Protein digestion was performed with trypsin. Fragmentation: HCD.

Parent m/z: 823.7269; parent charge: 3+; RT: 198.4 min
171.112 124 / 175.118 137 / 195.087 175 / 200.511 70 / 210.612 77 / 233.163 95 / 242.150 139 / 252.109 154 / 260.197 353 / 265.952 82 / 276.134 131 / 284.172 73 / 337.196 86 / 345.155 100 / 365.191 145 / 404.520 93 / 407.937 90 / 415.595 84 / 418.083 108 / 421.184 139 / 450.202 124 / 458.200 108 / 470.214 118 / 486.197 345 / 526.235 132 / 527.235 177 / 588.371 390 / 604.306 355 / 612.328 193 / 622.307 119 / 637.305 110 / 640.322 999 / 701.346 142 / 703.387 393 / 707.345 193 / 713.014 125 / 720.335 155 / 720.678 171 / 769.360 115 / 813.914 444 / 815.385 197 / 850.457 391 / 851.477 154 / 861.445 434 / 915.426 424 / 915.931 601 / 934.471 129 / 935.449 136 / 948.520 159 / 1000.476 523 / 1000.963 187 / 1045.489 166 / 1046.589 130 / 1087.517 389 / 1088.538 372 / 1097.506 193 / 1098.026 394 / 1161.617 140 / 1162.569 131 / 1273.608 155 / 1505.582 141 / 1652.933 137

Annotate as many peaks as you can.
260.197 [y2], 588.371 [y6], 1087.517 [y10], 1273.608 [y11], 637.305 [y11²⁺], 915.426 [y15²⁺], 276.134 [b2], 470.214 [b4], 527.235 [b5], 640.322 [b6], 850.457 [b8], 622.307 [b6-H2O], 612.328 [a6], 252.109 [GHG internal], 365.191 [GHGI internal], 915.931 [y15²⁺ iso1]

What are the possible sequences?
FQGHGIPIWC(+57.02)WSC(+57.02)HN(+0.98)GSALLK, very strong, 99%